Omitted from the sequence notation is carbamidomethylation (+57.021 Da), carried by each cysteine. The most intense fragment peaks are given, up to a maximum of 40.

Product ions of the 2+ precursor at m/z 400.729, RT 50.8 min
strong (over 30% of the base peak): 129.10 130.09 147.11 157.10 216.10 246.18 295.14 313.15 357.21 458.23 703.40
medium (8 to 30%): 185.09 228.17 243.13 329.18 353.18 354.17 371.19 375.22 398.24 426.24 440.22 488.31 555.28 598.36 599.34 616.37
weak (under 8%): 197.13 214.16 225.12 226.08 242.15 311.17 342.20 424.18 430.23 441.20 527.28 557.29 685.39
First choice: PSQIEVK
Estimated confidence: almost certain
Mods: none; Elemental formula: C35H61N9O12; Calculated monoisotopic mass: 799.4440 Da; Share of listed intensity explained: 94%; Backbone bonds with an ion: 6 of 6; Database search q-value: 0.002; Protein: Tenascin (TNC, P24821); Location: 806-812; Species: Homo sapiens; Precursor neutral mass: 799.443 Da; Termini: one end was not made by the enzyme; Order taken from the database: none
Fragment assignments: 129.10: y1-18 | 130.09: y1-17 | 147.11: y1 | 157.10: a2 | 185.09: b2 | 214.16: int QI-28 | 216.10: int SQ | 225.12: int IE-18 | 228.17: y2-18 | 242.15: int QI | 243.13: int IE | 246.18: y2 | 295.14: b3-18 | 311.17: int SQI-18 | 313.15: b3 | 329.18: int SQI | 342.20: int IEV | 353.18: int QIE-18 | 357.21: y3-18 | 371.19: int QIE | 375.22: y3 | 398.24: a4 | 426.24: b4 | 458.23: int SQIE | 488.31: y4 | 527.28: a5 | 555.28: b5 | 598.36: y5-18 | 599.34: y5-17 | 616.37: y5 | 685.39: y6-18 | 703.40: y6

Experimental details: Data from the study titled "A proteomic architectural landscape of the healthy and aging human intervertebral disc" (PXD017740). Organism: Homo sapiens. Sample conditions: material: intervertebral disc; extract: 4M guanidine hydrochloride extract, tryptic peptides; fraction: high pH reversed-phase fraction 2. Protein digestion was performed with trypsin. Spectra from Orbitrap Fusion Lumos, fragmentation method HCD.